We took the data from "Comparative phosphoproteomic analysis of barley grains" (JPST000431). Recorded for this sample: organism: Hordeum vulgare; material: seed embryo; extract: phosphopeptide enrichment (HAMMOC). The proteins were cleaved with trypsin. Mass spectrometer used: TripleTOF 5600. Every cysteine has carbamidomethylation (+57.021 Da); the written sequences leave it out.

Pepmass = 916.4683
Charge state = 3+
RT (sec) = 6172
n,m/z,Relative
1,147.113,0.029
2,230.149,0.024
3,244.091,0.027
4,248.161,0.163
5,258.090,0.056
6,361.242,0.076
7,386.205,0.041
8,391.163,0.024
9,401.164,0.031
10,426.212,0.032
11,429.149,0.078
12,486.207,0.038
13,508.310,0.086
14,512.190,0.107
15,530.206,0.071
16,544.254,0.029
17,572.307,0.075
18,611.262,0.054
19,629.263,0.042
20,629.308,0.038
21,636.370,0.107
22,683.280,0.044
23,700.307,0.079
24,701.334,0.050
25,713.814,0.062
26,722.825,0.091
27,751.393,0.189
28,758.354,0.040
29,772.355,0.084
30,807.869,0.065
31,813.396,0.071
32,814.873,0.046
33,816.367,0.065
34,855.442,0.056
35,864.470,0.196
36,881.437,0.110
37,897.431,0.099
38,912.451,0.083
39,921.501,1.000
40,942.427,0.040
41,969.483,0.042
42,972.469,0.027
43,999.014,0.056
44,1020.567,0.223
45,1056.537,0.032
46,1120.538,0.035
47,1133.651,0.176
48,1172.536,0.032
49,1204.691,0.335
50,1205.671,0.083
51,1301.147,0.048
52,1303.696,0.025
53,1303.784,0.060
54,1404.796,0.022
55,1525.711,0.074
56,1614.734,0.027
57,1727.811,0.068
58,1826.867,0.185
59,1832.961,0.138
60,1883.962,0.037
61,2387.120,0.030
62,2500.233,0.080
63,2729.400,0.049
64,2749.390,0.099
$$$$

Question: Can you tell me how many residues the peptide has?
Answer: 25 residues.

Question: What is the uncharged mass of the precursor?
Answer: Neutral mass = 3 × (m/z − 1.00728) = 2746.383 Da.

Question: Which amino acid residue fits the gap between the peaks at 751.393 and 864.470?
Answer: The difference is 113.077, which corresponds to leucine or isoleucine (L/I), residue mass 113.084.

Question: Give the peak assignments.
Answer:
mz,ion
147.113,y1
248.161,y2
361.242,y3
508.310,y4
636.370,y5
751.393,y6
864.470,y7
921.501,y8
1020.567,y9
1133.651,y10
1204.691,y11
1303.784,y12
1404.796,y13
1832.961,y17
386.205,b3
572.307,b5
701.334,b6
816.367,b7
1172.536,b10
722.825,b13²⁺
772.355,b14²⁺
1614.734,b15
807.869,b15²⁺
1727.811,b16
1826.867,b17
999.014,b19²⁺
1056.537,b20²⁺
1120.538,b21²⁺
2387.120,b22
2500.233,b23
1301.147,b24²⁺
230.149,y2-H2O
897.431,b8-H2O
713.814,b13-H2O²⁺
1525.711,b14-H2O
244.091,internal DQ
258.090,internal PC
391.163,internal DQF

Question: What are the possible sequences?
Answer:
#1 KQESVEDVPCGNTVALVGLDQFITK [firm]

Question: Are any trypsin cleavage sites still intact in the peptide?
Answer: 1 missed, following K1.

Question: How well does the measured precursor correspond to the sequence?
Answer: Using the theoretical m/z of 916.4689, one obtains an error of -0.6 ppm.